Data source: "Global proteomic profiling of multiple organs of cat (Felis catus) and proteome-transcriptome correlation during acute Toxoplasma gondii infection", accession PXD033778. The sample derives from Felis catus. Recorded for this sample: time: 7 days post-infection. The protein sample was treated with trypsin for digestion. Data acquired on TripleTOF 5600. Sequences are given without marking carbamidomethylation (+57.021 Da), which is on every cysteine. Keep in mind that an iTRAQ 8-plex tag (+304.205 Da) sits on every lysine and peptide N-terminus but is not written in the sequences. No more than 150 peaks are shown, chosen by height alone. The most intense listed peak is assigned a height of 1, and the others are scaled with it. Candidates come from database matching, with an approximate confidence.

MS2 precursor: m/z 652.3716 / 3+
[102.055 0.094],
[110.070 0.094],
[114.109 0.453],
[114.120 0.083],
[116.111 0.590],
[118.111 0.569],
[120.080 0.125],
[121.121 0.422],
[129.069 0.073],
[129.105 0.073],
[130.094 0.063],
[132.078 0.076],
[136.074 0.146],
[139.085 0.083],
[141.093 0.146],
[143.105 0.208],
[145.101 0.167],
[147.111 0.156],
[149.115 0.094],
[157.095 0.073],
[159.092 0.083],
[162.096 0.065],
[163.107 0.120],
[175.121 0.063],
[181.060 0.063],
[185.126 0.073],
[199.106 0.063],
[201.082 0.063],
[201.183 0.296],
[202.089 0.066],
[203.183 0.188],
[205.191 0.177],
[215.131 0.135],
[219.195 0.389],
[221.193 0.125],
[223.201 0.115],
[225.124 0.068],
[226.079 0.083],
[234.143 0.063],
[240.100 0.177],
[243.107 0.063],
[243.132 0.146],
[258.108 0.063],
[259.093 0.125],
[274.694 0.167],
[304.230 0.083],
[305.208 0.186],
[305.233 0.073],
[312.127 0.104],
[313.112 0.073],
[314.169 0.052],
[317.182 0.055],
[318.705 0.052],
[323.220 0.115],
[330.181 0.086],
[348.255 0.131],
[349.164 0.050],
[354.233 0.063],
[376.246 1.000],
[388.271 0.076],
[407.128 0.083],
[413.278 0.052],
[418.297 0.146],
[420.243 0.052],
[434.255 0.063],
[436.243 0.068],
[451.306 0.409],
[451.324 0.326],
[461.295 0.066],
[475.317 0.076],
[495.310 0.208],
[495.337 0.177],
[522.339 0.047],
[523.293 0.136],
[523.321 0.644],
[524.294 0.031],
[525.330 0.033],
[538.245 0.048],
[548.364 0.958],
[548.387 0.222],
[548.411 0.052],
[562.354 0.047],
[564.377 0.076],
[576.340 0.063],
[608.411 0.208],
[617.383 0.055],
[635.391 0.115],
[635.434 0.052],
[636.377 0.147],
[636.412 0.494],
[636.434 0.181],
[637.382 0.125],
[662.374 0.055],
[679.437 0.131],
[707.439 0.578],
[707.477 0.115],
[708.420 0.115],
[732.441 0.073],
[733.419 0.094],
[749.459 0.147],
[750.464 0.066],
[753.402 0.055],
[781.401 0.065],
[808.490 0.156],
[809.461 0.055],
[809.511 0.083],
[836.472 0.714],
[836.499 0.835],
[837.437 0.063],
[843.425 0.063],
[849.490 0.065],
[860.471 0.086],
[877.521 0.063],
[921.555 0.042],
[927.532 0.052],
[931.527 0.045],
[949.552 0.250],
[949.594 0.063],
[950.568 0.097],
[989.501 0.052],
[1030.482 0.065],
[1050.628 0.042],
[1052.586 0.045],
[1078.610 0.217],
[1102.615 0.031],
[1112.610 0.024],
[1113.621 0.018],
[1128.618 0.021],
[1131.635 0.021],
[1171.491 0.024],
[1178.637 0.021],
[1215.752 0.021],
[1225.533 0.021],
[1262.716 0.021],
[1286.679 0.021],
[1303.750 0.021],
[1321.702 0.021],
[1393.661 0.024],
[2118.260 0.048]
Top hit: AFLAELEQNSPK
Assignment confidence: 0.99
Mods: only the fixed ones; Molecular formula: C74[13C]14H143N21[15N]2O26; Theoretical neutral mass: 1954.0985 Da; Share of listed intensity explained: 45%; Bond coverage: 11 of 11; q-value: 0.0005; Protein match: Microtubule actin crosslinking factor 1 (MACF1, A0ABI8AGN4); Organism: Felis catus; Neutral mass: 1954.093 Da
Explained peaks:
- b1, 376.246
- y2, 548.364
- b5, 836.472
- b2, 523.321
- reporter ion, 116.111
- b4, 707.439
- reporter ion, 118.111
- b3, 636.412
- reporter ion, 114.109
- reporter ion, 121.121
- y1, 451.324
- b6, 949.552
- b7, 1078.610
- a3, 608.411
- y2++, 274.694
- a5, 808.490
- y4, 749.459
- a1, 348.255
- y3, 635.391
- immonium E, 102.055
- y5-NH3, 860.471
- reporter ion, 114.120
- y4 isotope, 750.464
- y5, 877.521
- y3-H2O, 617.383
- y6-NH3, 989.501
- int. LAE, 314.169
- y7-NH3, 1102.615